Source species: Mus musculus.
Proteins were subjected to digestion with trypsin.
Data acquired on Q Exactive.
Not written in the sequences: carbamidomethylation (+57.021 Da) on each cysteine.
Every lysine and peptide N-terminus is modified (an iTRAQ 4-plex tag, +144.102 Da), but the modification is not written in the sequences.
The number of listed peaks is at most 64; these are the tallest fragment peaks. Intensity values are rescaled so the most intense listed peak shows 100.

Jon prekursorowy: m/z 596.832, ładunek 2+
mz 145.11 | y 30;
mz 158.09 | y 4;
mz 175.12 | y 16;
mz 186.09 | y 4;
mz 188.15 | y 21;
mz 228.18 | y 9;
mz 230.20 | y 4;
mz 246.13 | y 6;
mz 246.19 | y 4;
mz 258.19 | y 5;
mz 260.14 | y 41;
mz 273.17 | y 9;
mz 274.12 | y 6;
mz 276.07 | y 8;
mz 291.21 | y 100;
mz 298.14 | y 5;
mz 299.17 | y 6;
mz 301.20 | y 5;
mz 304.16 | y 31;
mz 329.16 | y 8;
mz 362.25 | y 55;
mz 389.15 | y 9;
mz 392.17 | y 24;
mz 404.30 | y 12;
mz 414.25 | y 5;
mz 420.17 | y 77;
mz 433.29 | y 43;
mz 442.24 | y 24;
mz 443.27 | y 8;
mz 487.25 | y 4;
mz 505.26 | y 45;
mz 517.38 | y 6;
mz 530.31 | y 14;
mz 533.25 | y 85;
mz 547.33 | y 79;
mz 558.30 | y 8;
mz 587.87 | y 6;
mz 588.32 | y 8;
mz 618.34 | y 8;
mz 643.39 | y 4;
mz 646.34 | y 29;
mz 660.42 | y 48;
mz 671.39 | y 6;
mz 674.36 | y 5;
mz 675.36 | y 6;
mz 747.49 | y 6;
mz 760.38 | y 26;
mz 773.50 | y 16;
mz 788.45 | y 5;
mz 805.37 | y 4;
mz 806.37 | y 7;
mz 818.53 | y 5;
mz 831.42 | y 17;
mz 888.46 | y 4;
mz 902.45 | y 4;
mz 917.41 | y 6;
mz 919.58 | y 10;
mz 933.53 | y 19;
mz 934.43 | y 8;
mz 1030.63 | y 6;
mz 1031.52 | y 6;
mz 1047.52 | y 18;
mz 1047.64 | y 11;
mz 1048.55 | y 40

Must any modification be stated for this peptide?
No, none.

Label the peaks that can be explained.
y1 +K: 291.21
y2 +A: 362.25
y3 +A: 433.29
y4 +N: 547.33
y5 +I: 660.42
y6 +L: 773.50
y7 +C: 933.53
b1 +D: 260.14
b2 +C: 420.17
b3 +L: 533.25
b4 +I: 646.34
b5 +N: 760.38
b6 +A: 831.42
b7 +A: 902.45
y4-NH3: 530.31
y5-NH3: 643.39
a2: 392.17
a3: 505.26
a4: 618.34
precursor-NH3++: 588.32
int NA-CO: 158.09
int NA: 186.09
int CL-CO: 246.13
int CL: 274.12
int INA: 299.17
tag ion: 145.11

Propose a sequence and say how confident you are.
DCLINAAK (prob. 0.99)

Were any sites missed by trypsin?
None.

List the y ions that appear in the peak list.
y1, y2, y3, y4, y5, y6 and y7.

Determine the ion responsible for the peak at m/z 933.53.
The signal at m/z 933.53 corresponds to y7, namely the last 7 residues (CLINAAK), charge 1+.

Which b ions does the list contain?
b1, b2, b3, b4, b5, b6 and b7.